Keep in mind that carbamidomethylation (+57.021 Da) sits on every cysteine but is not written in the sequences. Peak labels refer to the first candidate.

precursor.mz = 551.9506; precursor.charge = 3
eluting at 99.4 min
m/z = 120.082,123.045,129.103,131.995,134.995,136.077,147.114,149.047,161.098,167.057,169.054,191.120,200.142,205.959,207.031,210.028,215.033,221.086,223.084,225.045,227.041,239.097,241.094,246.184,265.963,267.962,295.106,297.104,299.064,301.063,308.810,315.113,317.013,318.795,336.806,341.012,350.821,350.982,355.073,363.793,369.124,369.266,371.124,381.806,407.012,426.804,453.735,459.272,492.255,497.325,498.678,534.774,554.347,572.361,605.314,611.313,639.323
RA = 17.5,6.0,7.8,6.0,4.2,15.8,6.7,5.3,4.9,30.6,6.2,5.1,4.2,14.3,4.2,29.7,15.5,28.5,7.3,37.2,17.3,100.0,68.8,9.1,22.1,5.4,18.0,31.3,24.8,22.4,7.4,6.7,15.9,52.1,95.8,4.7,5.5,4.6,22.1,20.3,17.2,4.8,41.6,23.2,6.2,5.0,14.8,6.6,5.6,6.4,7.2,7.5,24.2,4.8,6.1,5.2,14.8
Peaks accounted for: y(1) (147.114); y(2) (246.184); y(4) (492.255); y(5) (639.323); b(3) (369.266); b(4) (497.325); b(5) (554.347); y(1)-18 (129.103); F immonium (120.082); Y immonium (136.077)
Proposed peptides: {"RLVQGPNSYFMDVK": "90%"}
Chemical formula: C74H116N20O21S
Calculated monoisotopic mass: 1652.8345 Da
Precursor mass error: -2.7 ppm
Share of listed intensity explained: 11%
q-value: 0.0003
Protein match: Ribosomal protein S27, putative (Tc00.1047053506963.14, Q4DN73)
Protein positions: 24-37
Precursor neutral mass: 1652.830 Da

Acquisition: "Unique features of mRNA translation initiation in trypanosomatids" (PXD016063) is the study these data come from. Species listed for the study: Leishmania tarentolae and Trypanosoma cruzi strain CL Brener. Enzyme: trypsin. For these measurements the instrument was Q Exactive.